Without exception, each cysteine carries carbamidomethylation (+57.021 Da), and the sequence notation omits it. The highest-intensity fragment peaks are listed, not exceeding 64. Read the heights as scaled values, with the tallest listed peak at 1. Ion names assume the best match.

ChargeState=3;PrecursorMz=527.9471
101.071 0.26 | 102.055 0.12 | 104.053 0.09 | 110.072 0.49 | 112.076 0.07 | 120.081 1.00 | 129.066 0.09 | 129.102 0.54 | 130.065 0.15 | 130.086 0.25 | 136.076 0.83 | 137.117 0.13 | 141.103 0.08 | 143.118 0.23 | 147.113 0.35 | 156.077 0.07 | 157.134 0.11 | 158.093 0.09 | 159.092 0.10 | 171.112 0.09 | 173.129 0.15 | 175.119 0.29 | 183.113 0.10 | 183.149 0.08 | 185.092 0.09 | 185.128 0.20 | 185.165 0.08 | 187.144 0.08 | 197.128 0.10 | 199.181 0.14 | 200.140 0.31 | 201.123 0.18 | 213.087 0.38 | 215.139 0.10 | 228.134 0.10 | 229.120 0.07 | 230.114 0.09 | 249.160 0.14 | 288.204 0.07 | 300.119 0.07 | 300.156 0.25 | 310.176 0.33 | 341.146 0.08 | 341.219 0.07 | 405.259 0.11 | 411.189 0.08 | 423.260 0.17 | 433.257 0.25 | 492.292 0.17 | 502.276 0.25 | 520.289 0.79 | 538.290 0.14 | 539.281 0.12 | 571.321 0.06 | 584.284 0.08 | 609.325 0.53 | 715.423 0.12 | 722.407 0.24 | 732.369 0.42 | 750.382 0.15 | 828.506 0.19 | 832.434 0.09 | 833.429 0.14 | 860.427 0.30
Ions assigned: 101.071 = imm Q, 129.102 = y1-H2O, 130.086 = y1-NH3, 136.076 = imm Y, 147.113 = y1, 300.119 = int. SPD, 300.156 = int. LAD, 310.176 = y2, 341.146 = int. PDQ, 405.259 = a3, 423.260 = y3, 433.257 = b3, 492.292 = a4, 502.276 = b4-H2O, 520.289 = b4, 538.290 = y4, 609.325 = y5, 722.407 = y6, 732.369 = b6, 832.434 = a7, 860.427 = b7
Best match: RYISPDQLADLYK
Chance of being right: 99%
Not ruled out: -
PTMs: none
Formula: C72H112N18O22
Error: -0.2 ppm
Backbone bonds with an ion: 9 of 12
Protein: Alpha-enolase (ENO1, P06733)
Precursor neutral mass: 1580.819 Da
Stretches of unproven order: R1-I3, P5-D6

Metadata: The biological material was derived from Homo sapiens. Recorded for this sample: material: formalin-fixed paraffin-embedded tumor tissue; clinical group: diffuse large B-cell lymphoma; mixed: patient tumor and super-SILAC cell line standard; extract: tryptic peptides, strong anion exchange fractionation. MS2 fragmentation method: HCD.